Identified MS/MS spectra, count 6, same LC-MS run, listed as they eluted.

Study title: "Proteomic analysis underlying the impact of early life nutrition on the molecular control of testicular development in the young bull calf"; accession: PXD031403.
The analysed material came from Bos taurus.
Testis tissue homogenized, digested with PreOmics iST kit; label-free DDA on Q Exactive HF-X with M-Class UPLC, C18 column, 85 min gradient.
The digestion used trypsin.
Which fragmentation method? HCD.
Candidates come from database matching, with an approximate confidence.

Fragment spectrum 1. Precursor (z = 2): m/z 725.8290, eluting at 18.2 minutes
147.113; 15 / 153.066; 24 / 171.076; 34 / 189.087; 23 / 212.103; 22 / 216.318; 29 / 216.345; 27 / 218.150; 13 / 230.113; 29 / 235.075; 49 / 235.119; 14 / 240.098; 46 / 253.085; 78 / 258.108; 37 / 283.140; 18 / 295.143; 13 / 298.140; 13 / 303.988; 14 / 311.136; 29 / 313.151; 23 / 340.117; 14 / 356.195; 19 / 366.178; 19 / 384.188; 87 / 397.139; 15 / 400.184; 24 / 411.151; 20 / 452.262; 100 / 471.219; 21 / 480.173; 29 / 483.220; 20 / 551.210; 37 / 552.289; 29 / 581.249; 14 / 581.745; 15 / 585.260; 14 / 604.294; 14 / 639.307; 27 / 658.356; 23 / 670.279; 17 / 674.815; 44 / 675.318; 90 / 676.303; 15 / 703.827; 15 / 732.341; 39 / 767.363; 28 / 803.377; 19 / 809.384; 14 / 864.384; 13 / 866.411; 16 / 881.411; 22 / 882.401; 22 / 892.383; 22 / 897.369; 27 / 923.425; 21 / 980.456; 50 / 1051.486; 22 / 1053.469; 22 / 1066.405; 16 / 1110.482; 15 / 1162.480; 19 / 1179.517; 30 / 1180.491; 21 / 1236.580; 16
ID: LSTEQC(cam)QAQEEK
Confidence in the match: 0.90
Molecular formula: C57H95N17O25S | Explained intensity: 5%
Assignments:
147.113; 15 <y(1)> / 153.066; 24 <?> / 171.076; 34 <?> / 189.087; 23 <?> / 212.103; 22 <?> / 216.318; 29 <?> / 216.345; 27 <?> / 218.150; 13 <?> / 230.113; 29 <?> / 235.075; 49 <?> / 235.119; 14 <?> / 240.098; 46 <?> / 253.085; 78 <?> / 258.108; 37 <?> / 283.140; 18 <?> / 295.143; 13 <?> / 298.140; 13 <?> / 303.988; 14 <?> / 311.136; 29 <?> / 313.151; 23 <?> / 340.117; 14 <?> / 356.195; 19 <?> / 366.178; 19 <?> / 384.188; 87 <?> / 397.139; 15 <?> / 400.184; 24 <?> / 411.151; 20 <?> / 452.262; 100 <?> / 471.219; 21 <?> / 480.173; 29 <?> / 483.220; 20 <?> / 551.210; 37 <?> / 552.289; 29 <?> / 581.249; 14 <?> / 581.745; 15 <?> / 585.260; 14 <?> / 604.294; 14 <y(5)> / 639.307; 27 <?> / 658.356; 23 <?> / 670.279; 17 <?> / 674.815; 44 <?> / 675.318; 90 <?> / 676.303; 15 <?> / 703.827; 15 <?> / 732.341; 39 <y(6)> / 767.363; 28 <?> / 803.377; 19 <?> / 809.384; 14 <?> / 864.384; 13 <?> / 866.411; 16 <?> / 881.411; 22 <?> / 882.401; 22 <?> / 892.383; 22 <y(7)> / 897.369; 27 <?> / 923.425; 21 <?> / 980.456; 50 <?> / 1051.486; 22 <?> / 1053.469; 22 <?> / 1066.405; 16 <?> / 1110.482; 15 <?> / 1162.480; 19 <?> / 1179.517; 30 <?> / 1180.491; 21 <?> / 1236.580; 16 <?>

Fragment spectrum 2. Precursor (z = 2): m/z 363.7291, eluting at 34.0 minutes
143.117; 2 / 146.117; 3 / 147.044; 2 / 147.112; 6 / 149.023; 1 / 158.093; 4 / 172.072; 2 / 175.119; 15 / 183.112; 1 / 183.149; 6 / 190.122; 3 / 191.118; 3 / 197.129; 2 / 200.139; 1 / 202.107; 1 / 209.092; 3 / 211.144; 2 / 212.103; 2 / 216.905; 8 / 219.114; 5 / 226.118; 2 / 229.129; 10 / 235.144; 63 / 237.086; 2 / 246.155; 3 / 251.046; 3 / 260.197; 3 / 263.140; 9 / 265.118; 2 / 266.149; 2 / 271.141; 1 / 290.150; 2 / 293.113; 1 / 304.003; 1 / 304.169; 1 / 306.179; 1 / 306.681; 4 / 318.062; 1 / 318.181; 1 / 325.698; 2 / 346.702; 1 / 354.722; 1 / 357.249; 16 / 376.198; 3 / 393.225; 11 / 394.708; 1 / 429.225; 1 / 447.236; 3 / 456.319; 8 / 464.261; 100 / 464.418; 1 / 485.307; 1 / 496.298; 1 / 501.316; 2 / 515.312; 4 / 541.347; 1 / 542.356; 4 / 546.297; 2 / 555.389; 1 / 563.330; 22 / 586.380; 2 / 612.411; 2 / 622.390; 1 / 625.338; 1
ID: NGVVPLK
Confidence in the match: 0.90
Molecular formula: C33H59N9O9 | Explained intensity: 11%
Assignments:
143.117; 2 <?> / 146.117; 3 <?> / 147.044; 2 <?> / 147.112; 6 <y(1)> / 149.023; 1 <?> / 158.093; 4 <?> / 172.072; 2 <b(2)> / 175.119; 15 <?> / 183.112; 1 <?> / 183.149; 6 <?> / 190.122; 3 <?> / 191.118; 3 <?> / 197.129; 2 <?> / 200.139; 1 <?> / 202.107; 1 <?> / 209.092; 3 <?> / 211.144; 2 <?> / 212.103; 2 <?> / 216.905; 8 <?> / 219.114; 5 <?> / 226.118; 2 <?> / 229.129; 10 <?> / 235.144; 63 <?> / 237.086; 2 <?> / 246.155; 3 <?> / 251.046; 3 <?> / 260.197; 3 <y(2)> / 263.140; 9 <?> / 265.118; 2 <?> / 266.149; 2 <?> / 271.141; 1 <b(3)> / 290.150; 2 <?> / 293.113; 1 <?> / 304.003; 1 <?> / 304.169; 1 <?> / 306.179; 1 <?> / 306.681; 4 <?> / 318.062; 1 <?> / 318.181; 1 <?> / 325.698; 2 <?> / 346.702; 1 <?> / 354.722; 1 <precursor-18^2> / 357.249; 16 <y(3)> / 376.198; 3 <?> / 393.225; 11 <?> / 394.708; 1 <?> / 429.225; 1 <?> / 447.236; 3 <?> / 456.319; 8 <y(4)> / 464.261; 100 <?> / 464.418; 1 <?> / 485.307; 1 <?> / 496.298; 1 <?> / 501.316; 2 <?> / 515.312; 4 <?> / 541.347; 1 <?> / 542.356; 4 <?> / 546.297; 2 <?> / 555.389; 1 <y(5)> / 563.330; 22 <?> / 586.380; 2 <?> / 612.411; 2 <y(6)> / 622.390; 1 <?> / 625.338; 1 <?>

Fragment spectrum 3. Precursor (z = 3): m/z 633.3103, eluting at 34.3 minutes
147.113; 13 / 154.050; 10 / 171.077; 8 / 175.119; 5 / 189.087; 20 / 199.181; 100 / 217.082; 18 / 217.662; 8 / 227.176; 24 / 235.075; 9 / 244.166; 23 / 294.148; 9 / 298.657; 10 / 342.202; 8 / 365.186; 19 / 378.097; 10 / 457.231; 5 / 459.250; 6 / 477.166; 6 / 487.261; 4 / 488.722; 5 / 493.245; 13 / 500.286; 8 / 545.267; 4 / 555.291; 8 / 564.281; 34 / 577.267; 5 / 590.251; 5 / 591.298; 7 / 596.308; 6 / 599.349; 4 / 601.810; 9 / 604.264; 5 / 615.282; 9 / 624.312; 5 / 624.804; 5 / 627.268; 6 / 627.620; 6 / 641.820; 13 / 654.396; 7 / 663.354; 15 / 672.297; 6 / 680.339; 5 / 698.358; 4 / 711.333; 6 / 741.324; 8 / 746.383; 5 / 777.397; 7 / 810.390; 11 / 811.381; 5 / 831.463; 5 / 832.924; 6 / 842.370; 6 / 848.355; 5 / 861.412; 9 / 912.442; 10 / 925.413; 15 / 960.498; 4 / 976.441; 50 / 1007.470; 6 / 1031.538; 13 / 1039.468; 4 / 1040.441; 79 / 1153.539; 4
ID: SEQGTLTSSESHPEAIPK
Confidence in the match: 0.90
Molecular formula: C79H128N22O32 | Explained intensity: 14%
Assignments:
147.113; 13 <y(1)> / 154.050; 10 <?> / 171.077; 8 <?> / 175.119; 5 <?> / 189.087; 20 <a(2)> / 199.181; 100 <?> / 217.082; 18 <b(2)> / 217.662; 8 <?> / 227.176; 24 <?> / 235.075; 9 <?> / 244.166; 23 <y(2)> / 294.148; 9 <?> / 298.657; 10 <?> / 342.202; 8 <?> / 365.186; 19 <?> / 378.097; 10 <?> / 457.231; 5 <?> / 459.250; 6 <?> / 477.166; 6 <?> / 487.261; 4 <?> / 488.722; 5 <?> / 493.245; 13 <?> / 500.286; 8 <?> / 545.267; 4 <?> / 555.291; 8 <?> / 564.281; 34 <?> / 577.267; 5 <?> / 590.251; 5 <?> / 591.298; 7 <y(11)^2> / 596.308; 6 <?> / 599.349; 4 <?> / 601.810; 9 <?> / 604.264; 5 <?> / 615.282; 9 <?> / 624.312; 5 <?> / 624.804; 5 <?> / 627.268; 6 <?> / 627.620; 6 <?> / 641.820; 13 <y(12)^2> / 654.396; 7 <?> / 663.354; 15 <?> / 672.297; 6 <?> / 680.339; 5 <?> / 698.358; 4 <y(13)^2> / 711.333; 6 <?> / 741.324; 8 <?> / 746.383; 5 <?> / 777.397; 7 <y(15)^2> / 810.390; 11 <?> / 811.381; 5 <?> / 831.463; 5 <?> / 832.924; 6 <?> / 842.370; 6 <?> / 848.355; 5 <?> / 861.412; 9 <?> / 912.442; 10 <?> / 925.413; 15 <?> / 960.498; 4 <?> / 976.441; 50 <?> / 1007.470; 6 <?> / 1031.538; 13 <?> / 1039.468; 4 <?> / 1040.441; 79 <?> / 1153.539; 4 <?>
Likely interfering peptide: LIDDM(ox)VAQAM(ox)K (2+), giving 227.176 is b(2); 294.148 is y(2); 342.202 is b(3); 365.186 is y(3); 457.231 is b(4); 493.245 is y(4); 564.281 is y(5); 604.264 is b(5); 663.354 is y(6); 810.390 is y(7); 925.413 is y(8); 1040.441 is y(9)

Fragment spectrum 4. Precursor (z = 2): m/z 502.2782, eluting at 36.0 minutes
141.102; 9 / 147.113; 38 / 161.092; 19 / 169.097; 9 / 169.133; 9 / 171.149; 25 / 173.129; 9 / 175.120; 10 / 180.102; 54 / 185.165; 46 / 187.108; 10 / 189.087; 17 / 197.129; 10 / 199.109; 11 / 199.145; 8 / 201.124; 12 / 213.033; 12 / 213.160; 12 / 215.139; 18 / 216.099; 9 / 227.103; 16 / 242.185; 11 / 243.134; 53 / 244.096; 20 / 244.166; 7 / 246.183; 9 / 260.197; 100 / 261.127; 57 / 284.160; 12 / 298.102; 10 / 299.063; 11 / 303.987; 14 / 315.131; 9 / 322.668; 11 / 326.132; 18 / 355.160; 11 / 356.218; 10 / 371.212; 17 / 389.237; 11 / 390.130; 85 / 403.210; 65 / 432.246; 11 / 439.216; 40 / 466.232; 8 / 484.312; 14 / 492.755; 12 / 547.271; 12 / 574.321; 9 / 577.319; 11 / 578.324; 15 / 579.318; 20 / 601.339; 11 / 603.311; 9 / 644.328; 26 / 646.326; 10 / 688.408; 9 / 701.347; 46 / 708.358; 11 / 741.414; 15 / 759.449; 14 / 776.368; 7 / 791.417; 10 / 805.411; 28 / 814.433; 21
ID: VVPEITAM(ox)K
Confidence in the match: 0.99
Molecular formula: C44H78N10O14S | Explained intensity: 18%
Assignments:
141.102; 9 <?> / 147.113; 38 <y(1)> / 161.092; 19 <?> / 169.097; 9 <?> / 169.133; 9 <?> / 171.149; 25 <a(2)> / 173.129; 9 <?> / 175.120; 10 <?> / 180.102; 54 <?> / 185.165; 46 <?> / 187.108; 10 <?> / 189.087; 17 <?> / 197.129; 10 <?> / 199.109; 11 <?> / 199.145; 8 <b(2)> / 201.124; 12 <?> / 213.033; 12 <?> / 213.160; 12 <?> / 215.139; 18 <?> / 216.099; 9 <?> / 227.103; 16 <?> / 242.185; 11 <?> / 243.134; 53 <?> / 244.096; 20 <?> / 244.166; 7 <?> / 246.183; 9 <?> / 260.197; 100 <?> / 261.127; 57 <?> / 284.160; 12 <?> / 298.102; 10 <?> / 299.063; 11 <?> / 303.987; 14 <?> / 315.131; 9 <?> / 322.668; 11 <?> / 326.132; 18 <?> / 355.160; 11 <?> / 356.218; 10 <?> / 371.212; 17 <y(7)-64^2> / 389.237; 11 <?> / 390.130; 85 <?> / 403.210; 65 <y(7)^2> / 432.246; 11 <?> / 439.216; 40 <?> / 466.232; 8 <y(4)> / 484.312; 14 <?> / 492.755; 12 <?> / 547.271; 12 <?> / 574.321; 9 <?> / 577.319; 11 <?> / 578.324; 15 <?> / 579.318; 20 <y(5)> / 601.339; 11 <?> / 603.311; 9 <?> / 644.328; 26 <?> / 646.326; 10 <?> / 688.408; 9 <?> / 701.347; 46 <?> / 708.358; 11 <y(6)> / 741.414; 15 <y(7)-64> / 759.449; 14 <?> / 776.368; 7 <?> / 791.417; 10 <?> / 805.411; 28 <y(7)> / 814.433; 21 <?>

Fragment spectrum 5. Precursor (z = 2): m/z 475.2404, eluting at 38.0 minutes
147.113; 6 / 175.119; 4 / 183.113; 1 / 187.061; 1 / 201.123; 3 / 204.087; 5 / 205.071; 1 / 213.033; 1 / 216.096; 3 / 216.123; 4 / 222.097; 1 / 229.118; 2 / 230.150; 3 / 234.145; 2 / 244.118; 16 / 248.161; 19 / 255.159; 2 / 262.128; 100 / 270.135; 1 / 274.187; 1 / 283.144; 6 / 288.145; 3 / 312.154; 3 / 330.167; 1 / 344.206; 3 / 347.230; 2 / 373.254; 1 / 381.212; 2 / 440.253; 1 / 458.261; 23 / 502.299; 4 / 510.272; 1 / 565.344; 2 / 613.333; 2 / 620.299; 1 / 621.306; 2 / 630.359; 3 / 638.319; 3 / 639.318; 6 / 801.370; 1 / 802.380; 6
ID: GDFQEVVR
Confidence in the match: 0.90
Molecular formula: C41H64N12O14 | Explained intensity: 6%
Assignments:
147.113; 6 <?> / 175.119; 4 <y(1)> / 183.113; 1 <?> / 187.061; 1 <?> / 201.123; 3 <?> / 204.087; 5 <?> / 205.071; 1 <?> / 213.033; 1 <?> / 216.096; 3 <?> / 216.123; 4 <?> / 222.097; 1 <?> / 229.118; 2 <?> / 230.150; 3 <?> / 234.145; 2 <?> / 244.118; 16 <?> / 248.161; 19 <?> / 255.159; 2 <?> / 262.128; 100 <?> / 270.135; 1 <?> / 274.187; 1 <y(2)> / 283.144; 6 <?> / 288.145; 3 <?> / 312.154; 3 <?> / 330.167; 1 <?> / 344.206; 3 <?> / 347.230; 2 <?> / 373.254; 1 <y(3)> / 381.212; 2 <?> / 440.253; 1 <?> / 458.261; 23 <?> / 502.299; 4 <y(4)> / 510.272; 1 <?> / 565.344; 2 <?> / 613.333; 2 <y(5)-17> / 620.299; 1 <?> / 621.306; 2 <?> / 630.359; 3 <y(5)> / 638.319; 3 <?> / 639.318; 6 <?> / 801.370; 1 <?> / 802.380; 6 <?>

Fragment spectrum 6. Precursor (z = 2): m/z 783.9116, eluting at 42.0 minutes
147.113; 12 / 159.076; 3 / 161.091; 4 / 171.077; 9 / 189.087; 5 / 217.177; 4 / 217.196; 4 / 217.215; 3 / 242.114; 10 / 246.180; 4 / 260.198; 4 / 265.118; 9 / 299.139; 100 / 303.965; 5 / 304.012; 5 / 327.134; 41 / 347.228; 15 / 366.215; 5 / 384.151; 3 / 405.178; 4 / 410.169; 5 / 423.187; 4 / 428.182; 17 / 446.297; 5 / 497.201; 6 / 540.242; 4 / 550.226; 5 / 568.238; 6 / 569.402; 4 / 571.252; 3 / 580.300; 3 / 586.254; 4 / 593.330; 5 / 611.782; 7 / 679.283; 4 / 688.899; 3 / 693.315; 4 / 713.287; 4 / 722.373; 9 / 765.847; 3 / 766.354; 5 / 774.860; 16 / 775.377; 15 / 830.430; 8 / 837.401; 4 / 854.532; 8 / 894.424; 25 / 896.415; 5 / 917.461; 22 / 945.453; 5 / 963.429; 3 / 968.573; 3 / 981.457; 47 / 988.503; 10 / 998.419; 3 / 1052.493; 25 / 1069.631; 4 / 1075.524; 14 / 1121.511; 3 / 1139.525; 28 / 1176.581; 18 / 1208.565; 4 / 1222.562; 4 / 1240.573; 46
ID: TGSDHTNPTSPLLVK
Confidence in the match: 0.90
Molecular formula: C67H111N19O24 | Explained intensity: 7%
Assignments:
147.113; 12 <y(1)> / 159.076; 3 <b(2)> / 161.091; 4 <?> / 171.077; 9 <?> / 189.087; 5 <?> / 217.177; 4 <?> / 217.196; 4 <?> / 217.215; 3 <?> / 242.114; 10 <?> / 246.180; 4 <y(2)> / 260.198; 4 <?> / 265.118; 9 <?> / 299.139; 100 <?> / 303.965; 5 <?> / 304.012; 5 <?> / 327.134; 41 <?> / 347.228; 15 <?> / 366.215; 5 <?> / 384.151; 3 <?> / 405.178; 4 <?> / 410.169; 5 <?> / 423.187; 4 <?> / 428.182; 17 <?> / 446.297; 5 <?> / 497.201; 6 <?> / 540.242; 4 <?> / 550.226; 5 <?> / 568.238; 6 <?> / 569.402; 4 <y(5)> / 571.252; 3 <?> / 580.300; 3 <?> / 586.254; 4 <?> / 593.330; 5 <?> / 611.782; 7 <?> / 679.283; 4 <?> / 688.899; 3 <?> / 693.315; 4 <?> / 713.287; 4 <b(7)> / 722.373; 9 <?> / 765.847; 3 <?> / 766.354; 5 <?> / 774.860; 16 <?> / 775.377; 15 <?> / 830.430; 8 <?> / 837.401; 4 <?> / 854.532; 8 <y(8)> / 894.424; 25 <?> / 896.415; 5 <?> / 917.461; 22 <?> / 945.453; 5 <?> / 963.429; 3 <?> / 968.573; 3 <y(9)> / 981.457; 47 <?> / 988.503; 10 <?> / 998.419; 3 <b(10)> / 1052.493; 25 <?> / 1069.631; 4 <y(10)> / 1075.524; 14 <?> / 1121.511; 3 <?> / 1139.525; 28 <?> / 1176.581; 18 <?> / 1208.565; 4 <b(12)> / 1222.562; 4 <?> / 1240.573; 46 <?>
Likely interfering peptide: YYTSASGDEM(ox)VSLK (2+), giving 260.198 is y(2); 327.134 is b(2); 347.228 is y(3); 428.182 is b(3); 446.297 is y(4); 586.254 is b(5); 593.330 is y(5); 722.373 is y(6); 837.401 is y(7); 894.424 is y(8); 981.457 is y(9); 1052.493 is y(10); 1139.525 is y(11); 1240.573 is y(12)